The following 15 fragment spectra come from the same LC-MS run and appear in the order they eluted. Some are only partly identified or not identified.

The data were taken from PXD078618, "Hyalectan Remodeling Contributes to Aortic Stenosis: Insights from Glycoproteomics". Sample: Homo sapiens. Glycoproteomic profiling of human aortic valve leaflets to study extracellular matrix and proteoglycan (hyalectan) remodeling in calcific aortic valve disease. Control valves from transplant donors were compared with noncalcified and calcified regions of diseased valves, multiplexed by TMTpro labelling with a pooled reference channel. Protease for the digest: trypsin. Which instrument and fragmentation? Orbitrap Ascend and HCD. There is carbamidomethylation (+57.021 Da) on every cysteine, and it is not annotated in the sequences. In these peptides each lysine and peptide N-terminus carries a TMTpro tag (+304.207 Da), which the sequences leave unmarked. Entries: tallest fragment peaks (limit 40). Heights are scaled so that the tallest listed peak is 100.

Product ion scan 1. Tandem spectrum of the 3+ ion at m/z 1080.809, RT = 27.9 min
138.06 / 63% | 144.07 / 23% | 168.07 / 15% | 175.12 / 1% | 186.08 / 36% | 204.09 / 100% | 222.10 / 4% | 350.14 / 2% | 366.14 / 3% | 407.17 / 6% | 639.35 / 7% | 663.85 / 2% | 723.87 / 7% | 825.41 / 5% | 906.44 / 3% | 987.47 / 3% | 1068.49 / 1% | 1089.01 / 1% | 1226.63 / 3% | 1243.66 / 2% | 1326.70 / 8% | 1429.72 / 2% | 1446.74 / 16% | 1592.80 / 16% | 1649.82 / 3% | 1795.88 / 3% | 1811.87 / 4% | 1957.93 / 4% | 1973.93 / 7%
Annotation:
- ox HexNAc, 204.09
- ox HexNAc fragment, 138.06
- ox HexNAc-H2O, 186.08
- ox HexNAc fragment, 144.07
- Y1, 1446.74
- Y1+Fuc, 1592.80
- ox HexNAc-2H2O, 168.07
- Y1++, 723.87
- y5, 639.35
- Y4, 1973.93
- Y2++, 825.41
- Y3, 1811.87
- Y2+Fuc, 1795.88
- Y3++, 906.44
- Y4++, 987.47
- Y2, 1649.82
- ox HexHexNAc, 366.14
- Y0, 1243.66
- y1, 175.12
- Y5++, 1068.49
Candidate sequences:
#1 ANDTSYIR plus an N-glycan near 1997 Da; its composition is open | highly likely

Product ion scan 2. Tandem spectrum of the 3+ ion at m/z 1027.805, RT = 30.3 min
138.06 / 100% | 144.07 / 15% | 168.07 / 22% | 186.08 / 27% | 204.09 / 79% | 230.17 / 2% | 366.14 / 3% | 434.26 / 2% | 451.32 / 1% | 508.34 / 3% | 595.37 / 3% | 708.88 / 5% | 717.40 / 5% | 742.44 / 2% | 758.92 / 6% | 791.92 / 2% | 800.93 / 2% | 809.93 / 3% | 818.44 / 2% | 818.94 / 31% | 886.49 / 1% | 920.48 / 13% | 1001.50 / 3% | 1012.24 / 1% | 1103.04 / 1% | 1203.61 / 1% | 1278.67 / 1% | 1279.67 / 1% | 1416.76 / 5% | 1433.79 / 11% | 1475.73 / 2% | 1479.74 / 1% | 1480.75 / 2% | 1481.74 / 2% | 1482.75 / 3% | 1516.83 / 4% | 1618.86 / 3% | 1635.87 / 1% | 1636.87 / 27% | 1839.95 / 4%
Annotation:
- ox HexNAc fragment, 138.06
- ox HexNAc, 204.09
- Y1++, 818.94
- ox HexNAc-H2O, 186.08
- Y1, 1636.87
- ox HexNAc-2H2O, 168.07
- ox HexNAc fragment, 144.07
- Y2++, 920.48
- Y0, 1433.79
- Y0++, 717.40
- Y2, 1839.95
- Y3++, 1001.50
- ox HexHexNAc, 366.14
- y2, 508.34
- y3, 595.37
- b1, 434.26
- y4, 742.44
- y6, 886.49
- y1, 451.32
Candidate sequences:
#1 ENGSFSGK plus an N-glycan near 1648 Da; its composition is open | highly likely

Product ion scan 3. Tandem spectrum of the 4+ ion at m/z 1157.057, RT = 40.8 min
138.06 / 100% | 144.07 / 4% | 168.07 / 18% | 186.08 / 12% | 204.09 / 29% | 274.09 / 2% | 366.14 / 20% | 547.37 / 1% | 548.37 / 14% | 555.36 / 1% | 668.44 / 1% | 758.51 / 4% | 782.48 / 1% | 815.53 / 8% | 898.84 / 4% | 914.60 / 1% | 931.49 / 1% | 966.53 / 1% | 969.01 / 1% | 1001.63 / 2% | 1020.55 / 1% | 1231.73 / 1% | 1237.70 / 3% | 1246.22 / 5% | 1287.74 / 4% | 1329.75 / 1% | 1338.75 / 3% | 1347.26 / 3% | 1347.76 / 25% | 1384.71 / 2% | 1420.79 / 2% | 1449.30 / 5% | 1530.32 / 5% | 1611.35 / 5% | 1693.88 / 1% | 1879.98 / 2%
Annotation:
- ox HexNAc fragment, 138.06
- ox HexNAc, 204.09
- Y1++, 1347.76
- ox HexHexNAc, 366.14
- ox HexNAc-2H2O, 168.07
- y2, 548.37
- ox HexNAc-H2O, 186.08
- y5, 815.53
- Y0++, 1246.22
- Y4++, 1611.35
- Y3++, 1530.32
- Y2++, 1449.30
- ox HexNAc fragment, 144.07
- Y1+++, 898.84
- y4, 758.51
- y7, 1001.63
- Y1+Fuc++, 1420.79
- y6, 914.60
- Y2+++, 966.53
- y9, 1231.73
- b2, 555.36
- b3, 668.44
- b4, 782.48
- Y3+++, 1020.55
Candidate sequences:
#1 LHINHNN(+2133.77)LTESVGPLPK | highly likely

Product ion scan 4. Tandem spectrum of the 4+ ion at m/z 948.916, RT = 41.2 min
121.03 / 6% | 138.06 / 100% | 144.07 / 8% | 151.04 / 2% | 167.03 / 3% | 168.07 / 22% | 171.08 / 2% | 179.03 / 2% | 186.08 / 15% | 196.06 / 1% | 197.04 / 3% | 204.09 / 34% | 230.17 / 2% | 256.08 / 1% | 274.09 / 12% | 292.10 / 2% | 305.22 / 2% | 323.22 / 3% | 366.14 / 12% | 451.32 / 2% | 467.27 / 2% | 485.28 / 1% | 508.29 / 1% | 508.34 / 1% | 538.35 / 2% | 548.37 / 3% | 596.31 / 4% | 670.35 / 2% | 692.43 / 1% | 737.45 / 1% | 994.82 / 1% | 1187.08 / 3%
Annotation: none
Candidate sequences: no reliable match

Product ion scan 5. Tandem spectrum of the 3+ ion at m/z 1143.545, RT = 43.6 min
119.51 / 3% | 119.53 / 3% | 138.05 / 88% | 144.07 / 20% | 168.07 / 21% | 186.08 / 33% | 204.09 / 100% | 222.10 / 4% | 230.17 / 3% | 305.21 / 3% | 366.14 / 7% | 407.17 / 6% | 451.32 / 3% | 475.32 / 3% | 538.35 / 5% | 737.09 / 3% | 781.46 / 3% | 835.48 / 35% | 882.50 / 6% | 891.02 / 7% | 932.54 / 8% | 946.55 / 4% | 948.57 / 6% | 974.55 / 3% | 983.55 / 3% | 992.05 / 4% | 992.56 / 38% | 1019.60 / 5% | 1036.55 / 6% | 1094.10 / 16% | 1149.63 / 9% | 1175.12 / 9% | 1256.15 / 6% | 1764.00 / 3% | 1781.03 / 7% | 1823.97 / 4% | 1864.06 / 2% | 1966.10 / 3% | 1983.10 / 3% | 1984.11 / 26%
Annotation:
- ox HexNAc, 204.09
- ox HexNAc fragment, 138.05
- Y1++, 992.56
- y5, 835.48
- ox HexNAc-H2O, 186.08
- Y1, 1984.11
- ox HexNAc-2H2O, 168.07
- ox HexNAc fragment, 144.07
- Y2++, 1094.10
- Y3++, 1175.12
- ox HexHexNAc, 366.14
- Y0++, 891.02
- Y0, 1781.03
- y6, 948.57
- Y4++, 1256.15
- y7, 1019.60
- y2, 538.35
- b6, 946.55
- y1, 451.32
- whole tag, 305.21
Candidate sequences:
#1 N(+1647.61)ETLALPAESK | highly likely

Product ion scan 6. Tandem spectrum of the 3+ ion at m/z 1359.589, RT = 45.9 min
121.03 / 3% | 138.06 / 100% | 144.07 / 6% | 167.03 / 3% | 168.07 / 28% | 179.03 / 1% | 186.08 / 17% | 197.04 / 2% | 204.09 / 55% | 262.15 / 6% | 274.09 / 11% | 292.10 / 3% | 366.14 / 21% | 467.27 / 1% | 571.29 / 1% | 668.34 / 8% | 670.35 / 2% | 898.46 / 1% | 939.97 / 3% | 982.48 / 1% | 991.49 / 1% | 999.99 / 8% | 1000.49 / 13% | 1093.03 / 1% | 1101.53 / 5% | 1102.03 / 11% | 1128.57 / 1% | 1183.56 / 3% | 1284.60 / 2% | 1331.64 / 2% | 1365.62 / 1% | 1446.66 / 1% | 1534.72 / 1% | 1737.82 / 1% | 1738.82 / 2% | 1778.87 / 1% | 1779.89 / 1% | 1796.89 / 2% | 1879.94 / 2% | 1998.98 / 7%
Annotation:
- ox HexNAc fragment, 138.06
- ox HexNAc, 204.09
- ox HexNAc-2H2O, 168.07
- ox HexHexNAc, 366.14
- ox HexNAc-H2O, 186.08
- Y1++ iso1, 1000.49
- Y1++, 999.99
- y6, 668.34
- Y1, 1998.98
- ox HexNAc fragment, 144.07
- y2, 262.15
- y10, 1101.53
- b11, 1534.72
- Y0++, 898.46
- y5, 571.29
- b7, 1128.57
Candidate sequences:
#1 FENQTGFPPPDSR with an N-glycan of about 2280 Da, composition not settled, taking the precursor as the M+1 isotope peak | highly likely

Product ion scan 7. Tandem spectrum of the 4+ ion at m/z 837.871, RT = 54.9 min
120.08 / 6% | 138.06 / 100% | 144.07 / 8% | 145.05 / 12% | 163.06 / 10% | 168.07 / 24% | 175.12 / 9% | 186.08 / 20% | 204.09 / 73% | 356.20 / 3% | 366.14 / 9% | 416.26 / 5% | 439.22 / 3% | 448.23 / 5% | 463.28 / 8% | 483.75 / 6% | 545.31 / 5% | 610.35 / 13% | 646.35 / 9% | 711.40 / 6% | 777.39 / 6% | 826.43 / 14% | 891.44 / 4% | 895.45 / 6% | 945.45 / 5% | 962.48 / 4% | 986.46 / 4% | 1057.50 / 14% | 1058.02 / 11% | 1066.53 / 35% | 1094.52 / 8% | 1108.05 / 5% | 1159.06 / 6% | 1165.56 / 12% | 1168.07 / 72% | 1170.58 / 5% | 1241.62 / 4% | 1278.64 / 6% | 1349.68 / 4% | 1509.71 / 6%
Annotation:
- ox HexNAc fragment, 138.06
- ox HexNAc, 204.09
- Y1++, 1168.07
- Y0++, 1066.53
- ox HexNAc-2H2O, 168.07
- ox HexNAc-H2O, 186.08
- b7, 1057.50
- b5, 826.43
- b3, 610.35
- y5, 646.35
- ox HexHexNAc, 366.14
- y1, 175.12
- ox HexNAc fragment, 144.07
- b2, 463.28
- y6, 777.39
- b4, 711.40
- F immonium, 120.08
- y8-NH3, 945.45
- b8, 1170.58
- y4, 545.31
- y3, 416.26
- y8, 962.48
- y7, 891.44
- b9, 1241.62
- b6, 986.46
Candidate sequences:
#1 GTFTDCALAN(+1216.42)MTEQIR | highly likely

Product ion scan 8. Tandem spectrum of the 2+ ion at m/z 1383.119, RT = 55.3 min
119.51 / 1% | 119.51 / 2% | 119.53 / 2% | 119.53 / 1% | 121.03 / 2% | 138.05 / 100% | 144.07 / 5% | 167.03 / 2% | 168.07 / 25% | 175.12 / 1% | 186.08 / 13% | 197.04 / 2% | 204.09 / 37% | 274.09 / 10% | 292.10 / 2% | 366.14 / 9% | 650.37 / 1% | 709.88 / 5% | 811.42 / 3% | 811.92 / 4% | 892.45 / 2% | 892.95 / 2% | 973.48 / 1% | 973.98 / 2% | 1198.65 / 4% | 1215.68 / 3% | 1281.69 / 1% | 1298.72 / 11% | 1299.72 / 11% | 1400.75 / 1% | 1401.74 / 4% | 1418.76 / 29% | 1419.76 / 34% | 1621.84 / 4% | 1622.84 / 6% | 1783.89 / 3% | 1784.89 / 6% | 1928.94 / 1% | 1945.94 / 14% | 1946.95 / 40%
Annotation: none
Candidate sequences: none found

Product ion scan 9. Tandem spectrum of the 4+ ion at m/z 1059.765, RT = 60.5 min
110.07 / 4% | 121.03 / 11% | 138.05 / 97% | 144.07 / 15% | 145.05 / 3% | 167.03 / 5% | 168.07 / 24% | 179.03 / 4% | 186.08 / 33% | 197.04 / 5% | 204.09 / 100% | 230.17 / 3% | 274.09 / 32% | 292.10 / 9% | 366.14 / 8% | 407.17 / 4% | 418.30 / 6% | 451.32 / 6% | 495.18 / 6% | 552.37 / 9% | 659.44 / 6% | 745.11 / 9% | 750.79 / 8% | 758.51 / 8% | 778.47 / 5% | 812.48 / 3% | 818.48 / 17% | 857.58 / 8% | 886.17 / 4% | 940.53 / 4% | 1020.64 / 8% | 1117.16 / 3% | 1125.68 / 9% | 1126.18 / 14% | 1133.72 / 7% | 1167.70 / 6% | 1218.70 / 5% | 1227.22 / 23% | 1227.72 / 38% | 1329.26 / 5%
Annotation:
- ox HexNAc, 204.09
- ox HexNAc fragment, 138.05
- Y1++ iso1, 1227.72
- ox HexNAc-H2O, 186.08
- ox NeuAc-H2O, 274.09
- ox HexNAc-2H2O, 168.07
- Y1++, 1227.22
- Y1+++, 818.48
- ox HexNAc fragment, 144.07
- Y0++ iso1, 1126.18
- y2, 552.37
- Y0++, 1125.68
- ox NeuAc, 292.10
- b5, 857.58
- Y0+++, 750.79
- ox HexHexNAc, 366.14
- b6, 1020.64
- b4, 758.51
- b7, 1133.72
- b1, 418.30
- y1, 451.32
- b3, 659.44
- H immonium, 110.07
- Y2+++, 886.17
Candidate sequences:
#1 LLQVVYLHSNNITK plus an N-glycan near 1986 Da; its composition is open | highly likely

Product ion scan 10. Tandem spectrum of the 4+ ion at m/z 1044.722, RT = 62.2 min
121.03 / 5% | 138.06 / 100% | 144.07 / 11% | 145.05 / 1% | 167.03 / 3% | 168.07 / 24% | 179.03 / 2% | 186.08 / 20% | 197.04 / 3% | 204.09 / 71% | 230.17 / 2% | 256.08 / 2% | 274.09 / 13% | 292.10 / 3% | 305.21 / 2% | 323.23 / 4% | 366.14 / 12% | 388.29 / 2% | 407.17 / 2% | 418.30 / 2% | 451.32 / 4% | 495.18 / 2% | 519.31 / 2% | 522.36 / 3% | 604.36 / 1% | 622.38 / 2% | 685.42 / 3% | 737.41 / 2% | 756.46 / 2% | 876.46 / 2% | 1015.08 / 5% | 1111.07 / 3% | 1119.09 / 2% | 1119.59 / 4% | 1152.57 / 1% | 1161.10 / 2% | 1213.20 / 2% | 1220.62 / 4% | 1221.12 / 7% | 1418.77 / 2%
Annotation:
- ox HexNAc fragment, 138.06
- ox HexNAc, 204.09
- ox HexNAc-2H2O, 168.07
- ox HexNAc-H2O, 186.08
- ox NeuAc-H2O, 274.09
- ox HexHexNAc, 366.14
- ox HexNAc fragment, 144.07
- Y1++ iso1, 1221.12
- y1, 451.32
- Y1++, 1220.62
- Y0++ iso1, 1119.59
- y2, 522.36
- ox NeuAc, 292.10
- y3, 685.42
- whole tag, 305.21
- b5, 876.46
- b2, 519.31
- y4, 756.46
- Y0++, 1119.09
- b7, 1152.57
Candidate sequences:
#1 VDLEDFENNTAYAK, glycosylated (about 1939 Da of glycan, composition uncertain) | highly likely

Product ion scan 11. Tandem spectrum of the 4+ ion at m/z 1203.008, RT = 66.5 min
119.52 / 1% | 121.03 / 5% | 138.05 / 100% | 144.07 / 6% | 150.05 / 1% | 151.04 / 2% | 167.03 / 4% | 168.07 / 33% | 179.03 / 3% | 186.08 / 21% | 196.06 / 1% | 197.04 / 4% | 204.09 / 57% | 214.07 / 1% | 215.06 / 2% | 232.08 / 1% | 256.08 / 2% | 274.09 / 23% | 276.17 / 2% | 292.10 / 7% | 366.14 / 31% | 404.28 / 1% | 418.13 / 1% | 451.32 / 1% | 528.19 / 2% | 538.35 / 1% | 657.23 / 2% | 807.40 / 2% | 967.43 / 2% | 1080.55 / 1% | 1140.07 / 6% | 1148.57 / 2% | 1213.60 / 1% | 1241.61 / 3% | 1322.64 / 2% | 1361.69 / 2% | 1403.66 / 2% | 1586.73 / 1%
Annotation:
- ox HexNAc fragment, 138.05
- ox HexNAc, 204.09
- ox HexNAc-2H2O, 168.07
- ox HexHexNAc, 366.14
- ox NeuAc-H2O, 274.09
- ox HexNAc-H2O, 186.08
- ox NeuAc, 292.10
- ox HexNAc fragment, 144.07
- Y1++, 1140.07
- Y2++, 1241.61
- Y3++, 1322.64
- ox HexHexNAcNeuAc, 657.23
- y2, 276.17
- b4, 807.40
- Y4++, 1403.66
- b9, 1361.69
- b5, 967.43
- ox Hex2HexNAc, 528.19
- b1, 404.28
Candidate sequences:
#1 VCQDCPLLAPLN(+2731.96)DTR at M+1 | highly likely

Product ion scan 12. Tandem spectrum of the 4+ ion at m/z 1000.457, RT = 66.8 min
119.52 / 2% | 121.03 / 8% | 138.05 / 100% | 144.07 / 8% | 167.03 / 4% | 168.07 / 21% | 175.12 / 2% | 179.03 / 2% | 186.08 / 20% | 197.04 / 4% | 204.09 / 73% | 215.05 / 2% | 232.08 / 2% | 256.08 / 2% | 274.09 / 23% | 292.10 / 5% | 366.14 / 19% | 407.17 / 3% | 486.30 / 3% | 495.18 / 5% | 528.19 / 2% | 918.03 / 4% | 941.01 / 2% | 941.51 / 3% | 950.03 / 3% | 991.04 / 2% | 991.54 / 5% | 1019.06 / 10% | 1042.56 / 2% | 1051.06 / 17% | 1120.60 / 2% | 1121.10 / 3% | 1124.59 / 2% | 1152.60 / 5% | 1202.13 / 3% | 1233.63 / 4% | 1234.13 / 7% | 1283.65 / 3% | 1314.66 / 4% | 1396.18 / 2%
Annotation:
- ox HexNAc fragment, 138.05
- ox HexNAc, 204.09
- ox NeuAc-H2O, 274.09
- ox HexNAc-2H2O, 168.07
- ox HexNAc-H2O, 186.08
- ox HexHexNAc, 366.14
- Y1++, 1051.06
- ox HexNAc fragment, 144.07
- Y3++ iso1, 1234.13
- ox NeuAc, 292.10
- b8, 1152.60
- Y4++, 1314.66
- Y3++, 1233.63
- y4, 486.30
- ox Hex2HexNAc, 528.19
- y1, 175.12
- a8, 1124.59
Candidate sequences:
#1 M(+15.99)IENGSLSFLPTLR, glycosylated (about 2101 Da of glycan, composition uncertain) | highly likely

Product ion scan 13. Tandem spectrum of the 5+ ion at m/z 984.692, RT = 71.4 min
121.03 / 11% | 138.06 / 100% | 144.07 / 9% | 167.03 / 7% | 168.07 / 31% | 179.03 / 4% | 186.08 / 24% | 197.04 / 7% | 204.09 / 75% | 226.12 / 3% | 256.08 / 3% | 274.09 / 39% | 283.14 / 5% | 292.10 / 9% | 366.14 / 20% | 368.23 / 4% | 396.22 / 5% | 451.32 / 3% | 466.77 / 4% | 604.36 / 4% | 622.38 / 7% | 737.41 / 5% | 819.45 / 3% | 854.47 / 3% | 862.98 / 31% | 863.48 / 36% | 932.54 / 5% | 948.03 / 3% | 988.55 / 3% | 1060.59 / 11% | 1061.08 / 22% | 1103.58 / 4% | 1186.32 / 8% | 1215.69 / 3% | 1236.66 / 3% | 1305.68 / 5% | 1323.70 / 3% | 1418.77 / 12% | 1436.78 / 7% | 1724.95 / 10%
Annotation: none
Candidate sequences: no confident match

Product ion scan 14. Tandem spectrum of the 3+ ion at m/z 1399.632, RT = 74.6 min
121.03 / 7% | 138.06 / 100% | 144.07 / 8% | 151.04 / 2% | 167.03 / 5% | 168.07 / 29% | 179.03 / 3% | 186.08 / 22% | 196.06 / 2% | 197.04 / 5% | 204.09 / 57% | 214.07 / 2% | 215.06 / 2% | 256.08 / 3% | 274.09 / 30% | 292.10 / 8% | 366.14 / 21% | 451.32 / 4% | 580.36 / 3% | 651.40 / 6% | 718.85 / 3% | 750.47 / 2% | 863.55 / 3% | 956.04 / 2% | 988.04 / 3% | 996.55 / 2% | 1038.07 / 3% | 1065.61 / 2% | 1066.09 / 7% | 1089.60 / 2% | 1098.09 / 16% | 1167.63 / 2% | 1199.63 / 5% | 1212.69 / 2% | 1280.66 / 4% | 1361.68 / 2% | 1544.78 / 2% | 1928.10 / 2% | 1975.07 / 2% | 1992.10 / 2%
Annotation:
- ox HexNAc fragment, 138.06
- ox HexNAc, 204.09
- ox NeuAc-H2O, 274.09
- ox HexNAc-2H2O, 168.07
- ox HexNAc-H2O, 186.08
- ox HexHexNAc, 366.14
- Y1++, 1098.09
- ox NeuAc, 292.10
- ox HexNAc fragment, 144.07
- y3, 651.40
- Y2++, 1199.63
- y1, 451.32
- Y3++, 1280.66
- y5, 863.55
- y2, 580.36
- Y4++, 1361.68
- Y0, 1992.10
- Y0++, 996.55
- y7, 1065.61
- y8, 1212.69
- y4, 750.47
Candidate sequences:
#1 N(+2204.77)M(+15.99)TLFSDLVAEK | highly likely

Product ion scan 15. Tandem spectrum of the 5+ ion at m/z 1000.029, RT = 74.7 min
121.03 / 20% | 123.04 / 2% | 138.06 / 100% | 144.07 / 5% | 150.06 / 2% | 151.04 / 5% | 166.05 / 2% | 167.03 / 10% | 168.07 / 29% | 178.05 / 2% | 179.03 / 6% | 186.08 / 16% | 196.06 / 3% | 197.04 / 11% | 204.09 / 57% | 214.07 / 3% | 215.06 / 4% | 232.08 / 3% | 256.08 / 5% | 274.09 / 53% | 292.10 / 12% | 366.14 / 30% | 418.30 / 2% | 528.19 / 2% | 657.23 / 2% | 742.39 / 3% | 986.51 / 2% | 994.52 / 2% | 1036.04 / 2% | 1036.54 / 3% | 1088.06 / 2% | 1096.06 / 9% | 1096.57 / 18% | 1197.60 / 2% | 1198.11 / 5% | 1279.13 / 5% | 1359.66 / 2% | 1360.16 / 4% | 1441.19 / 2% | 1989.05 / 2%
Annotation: none
Candidate sequences: no reliable match